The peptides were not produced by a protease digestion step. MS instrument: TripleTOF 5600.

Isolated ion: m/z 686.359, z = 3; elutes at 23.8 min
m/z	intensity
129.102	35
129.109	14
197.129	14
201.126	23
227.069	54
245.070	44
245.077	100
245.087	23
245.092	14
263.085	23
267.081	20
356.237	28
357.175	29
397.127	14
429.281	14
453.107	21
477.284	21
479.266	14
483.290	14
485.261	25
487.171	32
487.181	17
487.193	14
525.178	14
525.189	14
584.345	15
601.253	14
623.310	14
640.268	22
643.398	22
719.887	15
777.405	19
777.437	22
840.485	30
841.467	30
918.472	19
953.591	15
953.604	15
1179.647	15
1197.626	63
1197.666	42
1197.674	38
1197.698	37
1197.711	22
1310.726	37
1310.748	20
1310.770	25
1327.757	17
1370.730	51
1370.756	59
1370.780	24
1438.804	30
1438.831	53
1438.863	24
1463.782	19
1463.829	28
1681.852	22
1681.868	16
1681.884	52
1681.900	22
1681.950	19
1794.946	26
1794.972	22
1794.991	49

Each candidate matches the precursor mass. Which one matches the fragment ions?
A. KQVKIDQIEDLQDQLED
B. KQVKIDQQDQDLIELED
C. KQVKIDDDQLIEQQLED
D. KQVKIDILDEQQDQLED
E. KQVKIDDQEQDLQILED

The answer is A. b and y ions matched in the spectrum: 13 for A, 6 for B, 6 for C, 9 for D and 5 for E.

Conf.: 0.99
Identified fragments: y2-H2O at 245.077, b10 at 1197.666, b11 at 1310.726, b7 at 840.485, b14++ at 841.467, b12 at 1438.804, internal IDQ at 357.175, b3 at 356.237, y2 at 263.085, b15 at 1794.972, b8++ at 477.284, b13++ at 777.405, b14 at 1681.868, b8 at 953.591, b10-H2O at 1179.647, b12++ at 719.887, y5-H2O at 601.253, y4-NH3 at 487.193